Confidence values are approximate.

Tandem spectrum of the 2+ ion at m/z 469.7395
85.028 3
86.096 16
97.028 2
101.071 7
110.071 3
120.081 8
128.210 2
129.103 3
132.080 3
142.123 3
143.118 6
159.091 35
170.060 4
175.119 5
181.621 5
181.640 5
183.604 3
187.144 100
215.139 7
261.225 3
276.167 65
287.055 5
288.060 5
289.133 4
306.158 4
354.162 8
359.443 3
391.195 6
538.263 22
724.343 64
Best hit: TLWFDTR, 99%
Modifications: none
Monoisotopic mass: 937.4658 Da
Mass error: -1.4 ppm
Backbone bonds with an ion: 5 of 6
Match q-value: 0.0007
Precursor neutral mass: 937.464 Da
Residues whose order the peaks leave open: T1-L2
Assignments: 175.119 y1, 276.167 y2, 391.195 y3, 538.263 y4, 724.343 y5, 215.139 b2, 354.162 y5-NH3(2+), 187.144 a2, 86.096 immonium L/I, 120.081 immonium F, 159.091 immonium W

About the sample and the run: Sample species: Arabidopsis thaliana. The sample: genotype: DCS2 overexpression (YFP tag); treatment: immunoprecipitation bait DCS2 (YFP tag). Digestion: trypsin. The instrument in this experiment was Orbitrap Fusion; ions were fragmented by HCD.